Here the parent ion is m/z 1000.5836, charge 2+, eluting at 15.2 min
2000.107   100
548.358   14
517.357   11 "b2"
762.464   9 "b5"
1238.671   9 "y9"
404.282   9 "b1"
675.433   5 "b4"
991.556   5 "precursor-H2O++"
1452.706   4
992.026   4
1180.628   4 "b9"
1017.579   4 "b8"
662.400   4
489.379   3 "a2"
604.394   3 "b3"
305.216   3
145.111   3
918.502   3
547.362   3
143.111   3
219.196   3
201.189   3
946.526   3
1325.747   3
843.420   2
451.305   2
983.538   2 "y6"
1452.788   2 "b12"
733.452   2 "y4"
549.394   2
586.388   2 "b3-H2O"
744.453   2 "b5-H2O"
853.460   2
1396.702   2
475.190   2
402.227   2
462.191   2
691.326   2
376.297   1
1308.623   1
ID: (itraq8)-VLSASPSAYSANPK(itraq8), 0.99
Mods: an iTRAQ 8-plex tag on the N-terminus and an iTRAQ 8-plex tag on K14
Molecular formula: C75[13C]14H146N22[15N]2O27
Precursor error: +16.3 ppm
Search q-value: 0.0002
Protein match: Dolichyl-diphosphooligosaccharide--protein glycosyltransferase 48 kDa subunit (Ahy_B03g068147, A0A445A8R7)
Location: 198-211
Organism: Arachis hypogaea
Precursor neutral mass: 1999.153 Da

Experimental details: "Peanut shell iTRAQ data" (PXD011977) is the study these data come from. The sample comes from Arachis hypogaea. Conditions of this sample: run type: fraction series; material: shell; extract: high-pH reversed-phase peptide fraction; itraq channels: mixed treatment conditions. The digesting enzyme was trypsin. Run on TripleTOF 5600.